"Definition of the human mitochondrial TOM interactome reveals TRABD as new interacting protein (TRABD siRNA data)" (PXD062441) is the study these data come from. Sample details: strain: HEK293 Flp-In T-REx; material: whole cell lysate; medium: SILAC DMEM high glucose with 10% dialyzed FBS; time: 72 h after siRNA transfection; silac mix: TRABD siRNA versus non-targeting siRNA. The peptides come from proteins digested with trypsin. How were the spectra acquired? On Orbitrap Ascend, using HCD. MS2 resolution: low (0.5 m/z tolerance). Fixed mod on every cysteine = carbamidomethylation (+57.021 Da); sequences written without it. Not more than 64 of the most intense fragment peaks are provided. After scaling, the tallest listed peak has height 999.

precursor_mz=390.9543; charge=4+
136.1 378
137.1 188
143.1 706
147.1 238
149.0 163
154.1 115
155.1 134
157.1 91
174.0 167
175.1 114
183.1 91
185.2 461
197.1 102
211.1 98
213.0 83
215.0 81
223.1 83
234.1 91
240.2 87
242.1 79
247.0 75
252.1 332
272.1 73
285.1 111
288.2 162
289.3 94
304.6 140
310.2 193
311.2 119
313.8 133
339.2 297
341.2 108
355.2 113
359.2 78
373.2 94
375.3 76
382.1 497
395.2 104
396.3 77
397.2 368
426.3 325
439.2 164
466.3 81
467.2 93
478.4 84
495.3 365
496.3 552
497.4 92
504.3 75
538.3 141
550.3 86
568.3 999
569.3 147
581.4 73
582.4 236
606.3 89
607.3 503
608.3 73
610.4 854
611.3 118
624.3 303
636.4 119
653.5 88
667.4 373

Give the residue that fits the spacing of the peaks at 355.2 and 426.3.
The residue matching the gap of 71.1 is alanine (A), residue mass 71.0.

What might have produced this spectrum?
R(+10)SSSEQGPGPAAALGR(+10), near certain, 99%

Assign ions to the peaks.
y6 or b12(2+) = 568.3; y1 = 185.2; y4 = 426.3; y3 = 355.2; b3 = 341.2; y2 = 242.1